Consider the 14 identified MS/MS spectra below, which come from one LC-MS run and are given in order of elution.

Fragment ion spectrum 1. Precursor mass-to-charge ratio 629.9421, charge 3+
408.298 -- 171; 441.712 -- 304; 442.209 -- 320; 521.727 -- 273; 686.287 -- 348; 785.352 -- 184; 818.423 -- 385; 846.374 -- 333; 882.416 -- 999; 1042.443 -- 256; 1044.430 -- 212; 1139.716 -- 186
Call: SHSFTTGQC[+57.0215]PVM[+15.9949]SYNR [0.90]
Assignments:
408.298 -- 171 n/a; 441.712 -- 304 y7²⁺; 442.209 -- 320 n/a; 521.727 -- 273 y8²⁺; 686.287 -- 348 y5; 785.352 -- 184 y6; 818.423 -- 385 n/a; 846.374 -- 333 b8; 882.416 -- 999 y7; 1042.443 -- 256 y8; 1044.430 -- 212 n/a; 1139.716 -- 186 n/a

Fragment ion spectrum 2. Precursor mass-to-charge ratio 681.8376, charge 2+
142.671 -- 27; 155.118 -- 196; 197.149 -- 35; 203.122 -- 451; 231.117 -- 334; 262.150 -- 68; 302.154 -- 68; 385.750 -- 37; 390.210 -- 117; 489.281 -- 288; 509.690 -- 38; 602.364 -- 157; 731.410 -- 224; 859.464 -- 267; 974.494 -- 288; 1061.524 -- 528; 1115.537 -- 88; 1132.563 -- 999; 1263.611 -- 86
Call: VMASDQEIVQSR [0.99]
Assignments:
142.671 -- 27 n/a; 155.118 -- 196 n/a; 197.149 -- 35 n/a; 203.122 -- 451 a2; 231.117 -- 334 b2; 262.150 -- 68 y2; 302.154 -- 68 b3; 385.750 -- 37 n/a; 390.210 -- 117 y3; 489.281 -- 288 y4; 509.690 -- 38 n/a; 602.364 -- 157 y5; 731.410 -- 224 y6; 859.464 -- 267 y7; 974.494 -- 288 y8; 1061.524 -- 528 y9; 1115.537 -- 88 y10-NH3; 1132.563 -- 999 y10; 1263.611 -- 86 y11

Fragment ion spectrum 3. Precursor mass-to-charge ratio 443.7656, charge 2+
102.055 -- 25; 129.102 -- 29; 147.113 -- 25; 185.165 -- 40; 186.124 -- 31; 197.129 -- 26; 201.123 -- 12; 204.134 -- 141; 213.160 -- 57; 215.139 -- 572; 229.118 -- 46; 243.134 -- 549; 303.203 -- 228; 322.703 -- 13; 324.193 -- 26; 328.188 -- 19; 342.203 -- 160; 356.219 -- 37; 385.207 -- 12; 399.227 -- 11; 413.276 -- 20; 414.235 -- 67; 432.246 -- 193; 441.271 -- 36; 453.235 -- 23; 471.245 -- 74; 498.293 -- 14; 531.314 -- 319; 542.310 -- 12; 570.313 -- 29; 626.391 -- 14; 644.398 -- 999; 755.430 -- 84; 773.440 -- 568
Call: LEIDKVGI [0.98]
Assignments:
102.055 -- 25 E immonium; 129.102 -- 29 n/a; 147.113 -- 25 n/a; 185.165 -- 40 n/a; 186.124 -- 31 n/a; 197.129 -- 26 n/a; 201.123 -- 12 internal ID-CO; 204.134 -- 141 n/a; 213.160 -- 57 n/a; 215.139 -- 572 a2; 229.118 -- 46 internal ID; 243.134 -- 549 b2; 303.203 -- 228 n/a; 322.703 -- 13 y6²⁺; 324.193 -- 26 n/a; 328.188 -- 19 n/a; 342.203 -- 160 n/a; 356.219 -- 37 b3; 385.207 -- 12 n/a; 399.227 -- 11 n/a; 413.276 -- 20 n/a; 414.235 -- 67 n/a; 432.246 -- 193 n/a; 441.271 -- 36 n/a; 453.235 -- 23 b4-H2O; 471.245 -- 74 b4; 498.293 -- 14 n/a; 531.314 -- 319 y5; 542.310 -- 12 n/a; 570.313 -- 29 n/a; 626.391 -- 14 y6-H2O; 644.398 -- 999 y6; 755.430 -- 84 b7; 773.440 -- 568 y7

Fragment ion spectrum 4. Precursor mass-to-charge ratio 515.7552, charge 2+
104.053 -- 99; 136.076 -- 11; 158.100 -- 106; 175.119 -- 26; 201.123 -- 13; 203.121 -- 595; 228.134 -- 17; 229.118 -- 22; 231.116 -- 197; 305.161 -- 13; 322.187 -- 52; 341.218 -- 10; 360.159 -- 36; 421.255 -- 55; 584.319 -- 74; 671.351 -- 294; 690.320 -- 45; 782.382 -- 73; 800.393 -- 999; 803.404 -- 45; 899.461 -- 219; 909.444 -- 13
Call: MVESYVFR [0.99]
Assignments:
104.053 -- 99 M immonium; 136.076 -- 11 Y immonium; 158.100 -- 106 n/a; 175.119 -- 26 y1; 201.123 -- 13 internal VE-CO; 203.121 -- 595 a2; 228.134 -- 17 n/a; 229.118 -- 22 internal VE; 231.116 -- 197 b2; 305.161 -- 13 y2-NH3; 322.187 -- 52 y2; 341.218 -- 10 n/a; 360.159 -- 36 b3; 421.255 -- 55 y3; 584.319 -- 74 y4; 671.351 -- 294 y5; 690.320 -- 45 n/a; 782.382 -- 73 y6-H2O; 800.393 -- 999 y6; 803.404 -- 45 n/a; 899.461 -- 219 y7; 909.444 -- 13 n/a

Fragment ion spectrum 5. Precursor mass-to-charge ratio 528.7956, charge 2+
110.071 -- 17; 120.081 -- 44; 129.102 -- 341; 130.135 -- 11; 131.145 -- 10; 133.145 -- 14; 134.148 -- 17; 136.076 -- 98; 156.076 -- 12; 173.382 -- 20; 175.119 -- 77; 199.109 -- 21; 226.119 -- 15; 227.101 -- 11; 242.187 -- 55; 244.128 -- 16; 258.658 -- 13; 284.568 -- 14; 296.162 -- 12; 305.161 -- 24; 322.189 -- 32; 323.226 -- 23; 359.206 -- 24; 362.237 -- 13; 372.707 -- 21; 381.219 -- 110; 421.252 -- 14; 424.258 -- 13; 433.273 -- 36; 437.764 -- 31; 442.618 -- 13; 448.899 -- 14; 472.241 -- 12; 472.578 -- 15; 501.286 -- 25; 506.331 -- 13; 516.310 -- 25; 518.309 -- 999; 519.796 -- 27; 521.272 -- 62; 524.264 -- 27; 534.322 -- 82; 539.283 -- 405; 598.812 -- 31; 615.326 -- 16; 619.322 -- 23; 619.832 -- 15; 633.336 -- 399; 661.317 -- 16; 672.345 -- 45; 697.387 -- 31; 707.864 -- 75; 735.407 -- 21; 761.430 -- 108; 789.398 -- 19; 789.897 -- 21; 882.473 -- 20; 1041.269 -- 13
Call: [-17.0265]-QALKDPVFR [0.99]
Assignments:
110.071 -- 17 n/a; 120.081 -- 44 F immonium; 129.102 -- 341 n/a; 130.135 -- 11 n/a; 131.145 -- 10 n/a; 133.145 -- 14 n/a; 134.148 -- 17 n/a; 136.076 -- 98 n/a; 156.076 -- 12 n/a; 173.382 -- 20 n/a; 175.119 -- 77 y1; 199.109 -- 21 n/a; 226.119 -- 15 n/a; 227.101 -- 11 n/a; 242.187 -- 55 internal LK; 244.128 -- 16 internal KD; 258.658 -- 13 n/a; 284.568 -- 14 n/a; 296.162 -- 12 b3; 305.161 -- 24 y2-NH3; 322.189 -- 32 y2; 323.226 -- 23 n/a; 359.206 -- 24 b7-H2O²⁺; 362.237 -- 13 n/a; 372.707 -- 21 y6-NH3²⁺; 381.219 -- 110 y6²⁺; 421.252 -- 14 y3; 424.258 -- 13 b4; 433.273 -- 36 n/a; 437.764 -- 31 y7²⁺; 442.618 -- 13 n/a; 448.899 -- 14 n/a; 472.241 -- 12 n/a; 472.578 -- 15 n/a; 501.286 -- 25 y4-NH3; 506.331 -- 13 n/a; 516.310 -- 25 n/a; 518.309 -- 999 y4; 519.796 -- 27 parent-H2O²⁺; 521.272 -- 62 b5-H2O; 524.264 -- 27 n/a; 534.322 -- 82 n/a; 539.283 -- 405 b5; 598.812 -- 31 n/a; 615.326 -- 16 y5-H2O; 619.322 -- 23 n/a; 619.832 -- 15 n/a; 633.336 -- 399 y5; 661.317 -- 16 n/a; 672.345 -- 45 n/a; 697.387 -- 31 n/a; 707.864 -- 75 n/a; 735.407 -- 21 b7; 761.430 -- 108 y6; 789.398 -- 19 n/a; 789.897 -- 21 n/a; 882.473 -- 20 b8; 1041.269 -- 13 n/a

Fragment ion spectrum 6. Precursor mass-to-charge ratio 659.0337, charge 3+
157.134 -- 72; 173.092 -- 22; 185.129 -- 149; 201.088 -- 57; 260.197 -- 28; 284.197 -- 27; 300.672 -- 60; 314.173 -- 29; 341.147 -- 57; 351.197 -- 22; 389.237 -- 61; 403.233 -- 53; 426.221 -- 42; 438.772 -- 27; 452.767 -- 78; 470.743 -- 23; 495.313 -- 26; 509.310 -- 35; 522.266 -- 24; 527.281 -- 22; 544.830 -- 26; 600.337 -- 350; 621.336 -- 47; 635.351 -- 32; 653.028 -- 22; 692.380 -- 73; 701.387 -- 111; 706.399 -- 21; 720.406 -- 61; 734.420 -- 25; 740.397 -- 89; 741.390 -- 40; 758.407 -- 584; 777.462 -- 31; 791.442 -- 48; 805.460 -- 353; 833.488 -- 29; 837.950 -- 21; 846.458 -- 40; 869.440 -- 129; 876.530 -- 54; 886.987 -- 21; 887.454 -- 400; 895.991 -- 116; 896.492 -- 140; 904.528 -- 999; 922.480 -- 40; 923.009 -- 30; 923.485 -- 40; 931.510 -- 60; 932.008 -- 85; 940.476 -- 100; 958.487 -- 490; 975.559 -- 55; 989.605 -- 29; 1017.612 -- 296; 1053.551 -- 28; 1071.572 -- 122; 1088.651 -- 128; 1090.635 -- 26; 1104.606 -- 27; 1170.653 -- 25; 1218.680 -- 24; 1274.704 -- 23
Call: IAVVDHGLVIAEGTPNELK [0.99]
Assignments:
157.134 -- 72 a2; 173.092 -- 22 internal AE-CO; 185.129 -- 149 b2; 201.088 -- 57 internal AE; 260.197 -- 28 y2; 284.197 -- 27 b3; 300.672 -- 60 y5²⁺; 314.173 -- 29 internal VVD; 341.147 -- 57 internal PNE; 351.197 -- 22 y6²⁺; 389.237 -- 61 y3; 403.233 -- 53 b8²⁺; 426.221 -- 42 n/a; 438.772 -- 27 n/a; 452.767 -- 78 b9²⁺; 470.743 -- 23 y9-H2O²⁺; 495.313 -- 26 n/a; 509.310 -- 35 b10²⁺; 522.266 -- 24 n/a; 527.281 -- 22 y10-H2O²⁺; 544.830 -- 26 b11²⁺; 600.337 -- 350 y5; 621.336 -- 47 n/a; 635.351 -- 32 b6; 653.028 -- 22 parent-H2O³⁺; 692.380 -- 73 b7; 701.387 -- 111 y6; 706.399 -- 21 n/a; 720.406 -- 61 n/a; 734.420 -- 25 n/a; 740.397 -- 89 y7-H2O; 741.390 -- 40 y7-NH3; 758.407 -- 584 y7; 777.462 -- 31 a8; 791.442 -- 48 n/a; 805.460 -- 353 b8; 833.488 -- 29 n/a; 837.950 -- 21 y16-NH3²⁺; 846.458 -- 40 y16²⁺; 869.440 -- 129 y8-H2O; 876.530 -- 54 a9; 886.987 -- 21 y17-H2O²⁺; 887.454 -- 400 y8; 895.991 -- 116 y17²⁺; 896.492 -- 140 y17²⁺+i; 904.528 -- 999 b9; 922.480 -- 40 n/a; 923.009 -- 30 n/a; 923.485 -- 40 n/a; 931.510 -- 60 y18²⁺; 932.008 -- 85 y18²⁺+i; 940.476 -- 100 y9-H2O; 958.487 -- 490 y9; 975.559 -- 55 n/a; 989.605 -- 29 n/a; 1017.612 -- 296 b10; 1053.551 -- 28 y10-H2O; 1071.572 -- 122 y10; 1088.651 -- 128 b11; 1090.635 -- 26 n/a; 1104.606 -- 27 n/a; 1170.653 -- 25 y11; 1218.680 -- 24 n/a; 1274.704 -- 23 b13

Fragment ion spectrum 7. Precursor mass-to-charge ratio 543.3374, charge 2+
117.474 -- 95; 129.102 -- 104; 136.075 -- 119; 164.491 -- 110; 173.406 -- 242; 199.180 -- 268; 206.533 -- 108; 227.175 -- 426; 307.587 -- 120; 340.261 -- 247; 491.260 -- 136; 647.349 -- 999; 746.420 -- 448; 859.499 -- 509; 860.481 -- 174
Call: ILLVGVATSGR [0.90]
Assignments:
117.474 -- 95 n/a; 129.102 -- 104 n/a; 136.075 -- 119 n/a; 164.491 -- 110 n/a; 173.406 -- 242 n/a; 199.180 -- 268 a2; 206.533 -- 108 n/a; 227.175 -- 426 b2; 307.587 -- 120 n/a; 340.261 -- 247 b3; 491.260 -- 136 y5; 647.349 -- 999 y7; 746.420 -- 448 y8; 859.499 -- 509 y9; 860.481 -- 174 n/a

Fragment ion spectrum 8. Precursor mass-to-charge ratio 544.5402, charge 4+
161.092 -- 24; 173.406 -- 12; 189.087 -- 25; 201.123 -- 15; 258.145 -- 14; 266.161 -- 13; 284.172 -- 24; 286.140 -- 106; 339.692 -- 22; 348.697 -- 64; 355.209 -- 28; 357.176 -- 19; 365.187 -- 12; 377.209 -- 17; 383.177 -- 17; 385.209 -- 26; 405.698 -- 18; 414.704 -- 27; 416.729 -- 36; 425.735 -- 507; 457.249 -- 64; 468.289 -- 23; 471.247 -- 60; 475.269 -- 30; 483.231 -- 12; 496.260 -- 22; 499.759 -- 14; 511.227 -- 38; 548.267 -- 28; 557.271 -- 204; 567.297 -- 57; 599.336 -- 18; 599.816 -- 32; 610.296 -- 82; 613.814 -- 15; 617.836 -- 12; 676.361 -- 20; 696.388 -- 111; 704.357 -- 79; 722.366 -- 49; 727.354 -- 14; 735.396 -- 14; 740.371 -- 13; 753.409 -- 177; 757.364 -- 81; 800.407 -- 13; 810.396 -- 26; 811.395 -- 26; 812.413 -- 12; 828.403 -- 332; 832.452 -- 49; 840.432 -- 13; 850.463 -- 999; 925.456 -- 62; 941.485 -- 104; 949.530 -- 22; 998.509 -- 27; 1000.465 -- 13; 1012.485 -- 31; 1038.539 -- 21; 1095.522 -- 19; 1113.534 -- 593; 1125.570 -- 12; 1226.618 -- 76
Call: TSNAHVFAIGDIVPGPMLAHK [0.99]
Assignments:
161.092 -- 24 a2; 173.406 -- 12 n/a; 189.087 -- 25 b2; 201.123 -- 15 n/a; 258.145 -- 14 n/a; 266.161 -- 13 y2-H2O; 284.172 -- 24 y2; 286.140 -- 106 internal IGD; 339.692 -- 22 n/a; 348.697 -- 64 y6²⁺; 355.209 -- 28 y3; 357.176 -- 19 internal AIGD; 365.187 -- 12 n/a; 377.209 -- 17 y7²⁺; 383.177 -- 17 internal PGPM; 385.209 -- 26 internal GDIV; 405.698 -- 18 b8-H2O²⁺; 414.704 -- 27 b8²⁺; 416.729 -- 36 n/a; 425.735 -- 507 y8²⁺; 457.249 -- 64 n/a; 468.289 -- 23 n/a; 471.247 -- 60 b9²⁺; 475.269 -- 30 y9²⁺; 483.231 -- 12 a5; 496.260 -- 22 internal PGPML; 499.759 -- 14 b10²⁺; 511.227 -- 38 b5; 548.267 -- 28 b11-H2O²⁺; 557.271 -- 204 b11²⁺; 567.297 -- 57 internal PGPMLA; 599.336 -- 18 y5; 599.816 -- 32 n/a; 610.296 -- 82 b6; 613.814 -- 15 b12²⁺; 617.836 -- 12 y12²⁺; 676.361 -- 20 n/a; 696.388 -- 111 y6; 704.357 -- 79 n/a; 722.366 -- 49 n/a; 727.354 -- 14 n/a; 735.396 -- 14 n/a; 740.371 -- 13 n/a; 753.409 -- 177 y7; 757.364 -- 81 b7; 800.407 -- 13 a8; 810.396 -- 26 b8-H2O; 811.395 -- 26 b8-H2O+i; 812.413 -- 12 n/a; 828.403 -- 332 b8; 832.452 -- 49 n/a; 840.432 -- 13 n/a; 850.463 -- 999 y8; 925.456 -- 62 n/a; 941.485 -- 104 b9; 949.530 -- 22 y9; 998.509 -- 27 b10; 1000.465 -- 13 n/a; 1012.485 -- 31 n/a; 1038.539 -- 21 n/a; 1095.522 -- 19 b11-H2O; 1113.534 -- 593 b11; 1125.570 -- 12 n/a; 1226.618 -- 76 b12

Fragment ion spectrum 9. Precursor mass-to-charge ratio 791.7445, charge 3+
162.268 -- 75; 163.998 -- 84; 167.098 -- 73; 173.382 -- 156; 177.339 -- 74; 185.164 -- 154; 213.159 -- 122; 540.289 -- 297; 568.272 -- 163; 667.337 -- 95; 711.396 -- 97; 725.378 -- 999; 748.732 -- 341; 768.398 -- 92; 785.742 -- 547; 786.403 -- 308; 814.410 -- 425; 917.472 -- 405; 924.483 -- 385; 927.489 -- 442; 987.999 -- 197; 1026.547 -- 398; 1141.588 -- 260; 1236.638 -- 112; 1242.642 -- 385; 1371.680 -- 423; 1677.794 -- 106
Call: ELRPAEIDGRPIEELDAFFR [0.90]
Assignments:
162.268 -- 75 n/a; 163.998 -- 84 n/a; 167.098 -- 73 n/a; 173.382 -- 156 n/a; 177.339 -- 74 n/a; 185.164 -- 154 n/a; 213.159 -- 122 n/a; 540.289 -- 297 y4; 568.272 -- 163 n/a; 667.337 -- 95 n/a; 711.396 -- 97 n/a; 725.378 -- 999 y12²⁺; 748.732 -- 341 y19³⁺; 768.398 -- 92 y6; 785.742 -- 547 parent-H2O³⁺; 786.403 -- 308 n/a; 814.410 -- 425 n/a; 917.472 -- 405 b16²⁺; 924.483 -- 385 b8; 927.489 -- 442 n/a; 987.999 -- 197 y17²⁺; 1026.547 -- 398 n/a; 1141.588 -- 260 n/a; 1236.638 -- 112 y10; 1242.642 -- 385 n/a; 1371.680 -- 423 n/a; 1677.794 -- 106 n/a
Likely interfering peptide: LVETDVIFVTEYR (2+, m/z 792.42): b2 213.159, y4 568.272, y5 667.337, y6 814.410, y7 927.489, y9 1141.588, y10 1242.642, y11 1371.680

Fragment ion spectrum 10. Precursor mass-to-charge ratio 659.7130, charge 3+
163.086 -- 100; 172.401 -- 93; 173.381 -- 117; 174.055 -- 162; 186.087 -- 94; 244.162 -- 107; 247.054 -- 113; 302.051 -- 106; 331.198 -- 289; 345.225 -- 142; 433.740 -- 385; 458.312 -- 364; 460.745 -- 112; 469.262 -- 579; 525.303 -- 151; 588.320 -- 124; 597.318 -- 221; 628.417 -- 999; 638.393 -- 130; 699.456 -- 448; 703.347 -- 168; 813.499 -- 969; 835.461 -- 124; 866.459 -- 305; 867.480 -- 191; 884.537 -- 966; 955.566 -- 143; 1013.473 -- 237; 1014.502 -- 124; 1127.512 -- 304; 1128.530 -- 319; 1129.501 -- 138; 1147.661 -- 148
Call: GVPVATVGINNAANAGLLAVR [0.90]
Assignments:
163.086 -- 100 n/a; 172.401 -- 93 n/a; 173.381 -- 117 n/a; 174.055 -- 162 n/a; 186.087 -- 94 internal NA; 244.162 -- 107 n/a; 247.054 -- 113 n/a; 302.051 -- 106 n/a; 331.198 -- 289 n/a; 345.225 -- 142 y3; 433.740 -- 385 n/a; 458.312 -- 364 y4; 460.745 -- 112 n/a; 469.262 -- 579 n/a; 525.303 -- 151 b6; 588.320 -- 124 n/a; 597.318 -- 221 n/a; 628.417 -- 999 y6; 638.393 -- 130 n/a; 699.456 -- 448 y7; 703.347 -- 168 n/a; 813.499 -- 969 y8; 835.461 -- 124 n/a; 866.459 -- 305 n/a; 867.480 -- 191 n/a; 884.537 -- 966 y9; 955.566 -- 143 y10; 1013.473 -- 237 n/a; 1014.502 -- 124 n/a; 1127.512 -- 304 n/a; 1128.530 -- 319 n/a; 1129.501 -- 138 n/a; 1147.661 -- 148 n/a

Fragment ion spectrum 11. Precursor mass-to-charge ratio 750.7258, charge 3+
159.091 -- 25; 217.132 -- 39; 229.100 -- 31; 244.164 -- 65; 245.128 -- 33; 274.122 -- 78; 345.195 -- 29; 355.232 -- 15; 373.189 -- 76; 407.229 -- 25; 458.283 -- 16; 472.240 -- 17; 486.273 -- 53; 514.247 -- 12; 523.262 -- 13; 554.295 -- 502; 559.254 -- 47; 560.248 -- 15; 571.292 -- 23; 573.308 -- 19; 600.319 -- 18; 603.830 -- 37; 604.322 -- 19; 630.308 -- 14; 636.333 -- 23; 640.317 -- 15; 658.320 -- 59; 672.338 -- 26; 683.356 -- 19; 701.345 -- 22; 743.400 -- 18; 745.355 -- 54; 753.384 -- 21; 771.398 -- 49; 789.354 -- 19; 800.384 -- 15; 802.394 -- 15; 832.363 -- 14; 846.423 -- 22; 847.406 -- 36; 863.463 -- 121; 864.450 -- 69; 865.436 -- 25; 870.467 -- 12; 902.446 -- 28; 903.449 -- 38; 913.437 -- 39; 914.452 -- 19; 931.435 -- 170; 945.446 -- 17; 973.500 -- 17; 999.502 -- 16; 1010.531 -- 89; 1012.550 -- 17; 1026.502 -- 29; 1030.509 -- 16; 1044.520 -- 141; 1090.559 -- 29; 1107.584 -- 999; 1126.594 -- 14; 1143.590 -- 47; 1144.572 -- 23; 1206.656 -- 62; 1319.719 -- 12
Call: AAMVLSGDWLVPFLNQTYPK [0.99]
Assignments:
159.091 -- 25 W immonium; 217.132 -- 39 internal PF-CO; 229.100 -- 31 n/a; 244.164 -- 65 y2; 245.128 -- 33 internal PF; 274.122 -- 78 b3; 345.195 -- 29 a4; 355.232 -- 15 n/a; 373.189 -- 76 b4; 407.229 -- 25 y3; 458.283 -- 16 a5; 472.240 -- 17 n/a; 486.273 -- 53 b5; 514.247 -- 12 n/a; 523.262 -- 13 n/a; 554.295 -- 502 y9²⁺; 559.254 -- 47 n/a; 560.248 -- 15 n/a; 571.292 -- 23 n/a; 573.308 -- 19 b6; 600.319 -- 18 n/a; 603.830 -- 37 y10²⁺; 604.322 -- 19 n/a; 630.308 -- 14 n/a; 636.333 -- 23 y5; 640.317 -- 15 n/a; 658.320 -- 59 n/a; 672.338 -- 26 n/a; 683.356 -- 19 n/a; 701.345 -- 22 n/a; 743.400 -- 18 n/a; 745.355 -- 54 b8; 753.384 -- 21 n/a; 771.398 -- 49 n/a; 789.354 -- 19 n/a; 800.384 -- 15 n/a; 802.394 -- 15 n/a; 832.363 -- 14 n/a; 846.423 -- 22 n/a; 847.406 -- 36 n/a; 863.463 -- 121 y7; 864.450 -- 69 n/a; 865.436 -- 25 n/a; 870.467 -- 12 n/a; 902.446 -- 28 n/a; 903.449 -- 38 n/a; 913.437 -- 39 n/a; 914.452 -- 19 n/a; 931.435 -- 170 b9; 945.446 -- 17 n/a; 973.500 -- 17 n/a; 999.502 -- 16 n/a; 1010.531 -- 89 y8; 1012.550 -- 17 n/a; 1026.502 -- 29 b10-H2O; 1030.509 -- 16 n/a; 1044.520 -- 141 b10; 1090.559 -- 29 y9-NH3; 1107.584 -- 999 y9; 1126.594 -- 14 n/a; 1143.590 -- 47 b11; 1144.572 -- 23 n/a; 1206.656 -- 62 y10; 1319.719 -- 12 n/a

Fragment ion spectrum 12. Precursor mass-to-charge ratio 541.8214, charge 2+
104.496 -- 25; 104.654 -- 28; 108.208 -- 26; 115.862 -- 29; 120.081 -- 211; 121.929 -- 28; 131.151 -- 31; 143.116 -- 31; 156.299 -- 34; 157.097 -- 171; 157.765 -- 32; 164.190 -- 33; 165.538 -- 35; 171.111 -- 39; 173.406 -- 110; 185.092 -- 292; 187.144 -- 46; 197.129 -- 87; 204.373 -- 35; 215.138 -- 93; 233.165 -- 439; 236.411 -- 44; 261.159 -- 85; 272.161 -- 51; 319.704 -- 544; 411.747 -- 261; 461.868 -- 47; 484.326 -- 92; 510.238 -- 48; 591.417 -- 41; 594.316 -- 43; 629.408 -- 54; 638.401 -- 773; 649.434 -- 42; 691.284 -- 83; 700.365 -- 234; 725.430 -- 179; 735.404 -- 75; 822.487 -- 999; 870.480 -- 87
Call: FIPSPGPIVR [0.90]
Assignments:
104.496 -- 25 n/a; 104.654 -- 28 n/a; 108.208 -- 26 n/a; 115.862 -- 29 n/a; 120.081 -- 211 F immonium; 121.929 -- 28 n/a; 131.151 -- 31 n/a; 143.116 -- 31 n/a; 156.299 -- 34 n/a; 157.097 -- 171 internal PS-CO; 157.765 -- 32 n/a; 164.190 -- 33 n/a; 165.538 -- 35 n/a; 171.111 -- 39 n/a; 173.406 -- 110 n/a; 185.092 -- 292 internal PS; 187.144 -- 46 n/a; 197.129 -- 87 n/a; 204.373 -- 35 n/a; 215.138 -- 93 n/a; 233.165 -- 439 a2; 236.411 -- 44 n/a; 261.159 -- 85 b2; 272.161 -- 51 n/a; 319.704 -- 544 y6²⁺; 411.747 -- 261 y8²⁺; 461.868 -- 47 n/a; 484.326 -- 92 y4; 510.238 -- 48 n/a; 591.417 -- 41 n/a; 594.316 -- 43 n/a; 629.408 -- 54 n/a; 638.401 -- 773 y6; 649.434 -- 42 n/a; 691.284 -- 83 n/a; 700.365 -- 234 n/a; 725.430 -- 179 y7; 735.404 -- 75 n/a; 822.487 -- 999 y8; 870.480 -- 87 n/a

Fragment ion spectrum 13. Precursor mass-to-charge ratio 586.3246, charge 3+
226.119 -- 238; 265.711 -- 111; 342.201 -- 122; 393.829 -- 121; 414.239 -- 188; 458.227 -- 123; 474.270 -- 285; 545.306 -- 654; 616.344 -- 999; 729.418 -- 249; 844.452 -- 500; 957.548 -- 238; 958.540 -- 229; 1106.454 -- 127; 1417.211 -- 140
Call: GSVVASWLLDLAADALR [0.90]
Assignments:
226.119 -- 238 b3-H2O; 265.711 -- 111 n/a; 342.201 -- 122 n/a; 393.829 -- 121 n/a; 414.239 -- 188 b5; 458.227 -- 123 n/a; 474.270 -- 285 y4; 545.306 -- 654 y5; 616.344 -- 999 y6; 729.418 -- 249 y7; 844.452 -- 500 y8; 957.548 -- 238 y9; 958.540 -- 229 n/a; 1106.454 -- 127 n/a; 1417.211 -- 140 n/a

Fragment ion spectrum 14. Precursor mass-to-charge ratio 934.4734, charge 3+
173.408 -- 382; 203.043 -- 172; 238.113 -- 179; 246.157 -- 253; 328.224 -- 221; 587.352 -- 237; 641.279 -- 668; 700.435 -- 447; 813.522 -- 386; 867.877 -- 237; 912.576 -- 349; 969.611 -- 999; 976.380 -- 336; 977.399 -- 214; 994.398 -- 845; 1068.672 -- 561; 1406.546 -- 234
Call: QVFDEGC[+57.0215]SAPEDALDVVGVLLEVLAR [0.90]
Assignments:
173.408 -- 382 n/a; 203.043 -- 172 n/a; 238.113 -- 179 n/a; 246.157 -- 253 y2; 328.224 -- 221 n/a; 587.352 -- 237 y5; 641.279 -- 668 internal PEDALD; 700.435 -- 447 y6; 813.522 -- 386 y7; 867.877 -- 237 n/a; 912.576 -- 349 y8; 969.611 -- 999 y9; 976.380 -- 336 b9-H2O; 977.399 -- 214 n/a; 994.398 -- 845 b9; 1068.672 -- 561 y10; 1406.546 -- 234 b13

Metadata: The analysed material came from Ferrimicrobium acidiphilum DSM 19497. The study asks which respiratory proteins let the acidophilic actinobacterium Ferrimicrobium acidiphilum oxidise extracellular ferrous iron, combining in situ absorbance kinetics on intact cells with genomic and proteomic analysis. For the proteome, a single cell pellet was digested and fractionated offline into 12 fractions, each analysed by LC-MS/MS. Sample details: strain: DSM 19497; material: cells. Protease used: trypsin. Precursors were fragmented using HCD; instrument: Orbitrap Fusion.